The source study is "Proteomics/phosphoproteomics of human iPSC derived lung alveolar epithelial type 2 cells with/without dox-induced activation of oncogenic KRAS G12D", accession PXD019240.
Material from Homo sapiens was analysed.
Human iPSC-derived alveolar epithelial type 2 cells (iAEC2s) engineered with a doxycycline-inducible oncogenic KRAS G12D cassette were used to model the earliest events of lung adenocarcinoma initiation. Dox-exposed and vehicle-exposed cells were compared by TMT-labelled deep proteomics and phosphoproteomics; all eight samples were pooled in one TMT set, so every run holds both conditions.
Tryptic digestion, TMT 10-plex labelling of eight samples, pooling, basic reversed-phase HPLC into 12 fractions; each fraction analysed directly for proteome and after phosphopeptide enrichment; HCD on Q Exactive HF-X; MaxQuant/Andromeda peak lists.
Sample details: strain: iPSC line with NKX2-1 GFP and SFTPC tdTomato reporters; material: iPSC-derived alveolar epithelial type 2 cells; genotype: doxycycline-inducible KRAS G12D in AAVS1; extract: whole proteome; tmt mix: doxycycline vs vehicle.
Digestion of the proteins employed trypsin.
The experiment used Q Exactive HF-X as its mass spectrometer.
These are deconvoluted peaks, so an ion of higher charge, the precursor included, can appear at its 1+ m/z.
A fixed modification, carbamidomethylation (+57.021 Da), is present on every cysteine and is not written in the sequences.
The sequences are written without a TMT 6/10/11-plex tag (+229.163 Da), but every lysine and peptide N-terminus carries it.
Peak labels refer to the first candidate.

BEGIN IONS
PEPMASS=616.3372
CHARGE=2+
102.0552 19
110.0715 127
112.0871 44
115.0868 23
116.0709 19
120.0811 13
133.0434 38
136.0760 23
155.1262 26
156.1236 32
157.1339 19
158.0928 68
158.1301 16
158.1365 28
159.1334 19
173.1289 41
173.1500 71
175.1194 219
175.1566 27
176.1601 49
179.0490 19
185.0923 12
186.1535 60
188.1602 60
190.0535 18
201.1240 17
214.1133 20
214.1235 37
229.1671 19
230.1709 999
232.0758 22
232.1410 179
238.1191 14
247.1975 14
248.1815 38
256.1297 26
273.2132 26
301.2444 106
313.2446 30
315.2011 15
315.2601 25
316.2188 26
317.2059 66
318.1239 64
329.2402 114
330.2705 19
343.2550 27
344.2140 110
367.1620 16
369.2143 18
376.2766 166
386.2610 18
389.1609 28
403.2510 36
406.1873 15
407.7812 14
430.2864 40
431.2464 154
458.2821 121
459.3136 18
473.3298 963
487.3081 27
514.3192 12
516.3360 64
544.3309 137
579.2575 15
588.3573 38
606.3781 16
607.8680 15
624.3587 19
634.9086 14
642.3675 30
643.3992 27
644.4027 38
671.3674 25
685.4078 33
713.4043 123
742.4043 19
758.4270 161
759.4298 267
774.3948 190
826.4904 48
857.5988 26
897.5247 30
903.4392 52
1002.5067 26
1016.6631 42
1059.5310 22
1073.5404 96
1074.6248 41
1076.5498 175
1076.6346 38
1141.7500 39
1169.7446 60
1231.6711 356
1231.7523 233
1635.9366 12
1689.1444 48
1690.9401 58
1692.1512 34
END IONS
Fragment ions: whole tag at 230.1709, precursor at 1231.6711, y1 at 175.1194, y7 at 774.3948, b5 at 713.4043, b2 at 458.2821, b1 at 329.2402, a1 at 301.2444, y1-NH3 at 158.0928, y2-NH3 at 318.1239, y8 at 903.4392, b6 at 826.4904, imm. R-NH3 at 112.0871, a2 at 430.2864, imm. C(cam) at 133.0434, a5 at 685.4078, b7 at 897.5247, b4 at 642.3675, y3-NH3 at 389.1609, b4-H2O at 624.3587, imm. E at 102.0552, y3 at 406.1873
Sequences that fit:
#1 VEPSALACR - confident, 99%
Mods: only the fixed ones
Elemental formula: C49[13C]4H91N14[15N]O16S
Theoretical neutral mass: 1230.6593 Da
Precursor error: +0.4 ppm
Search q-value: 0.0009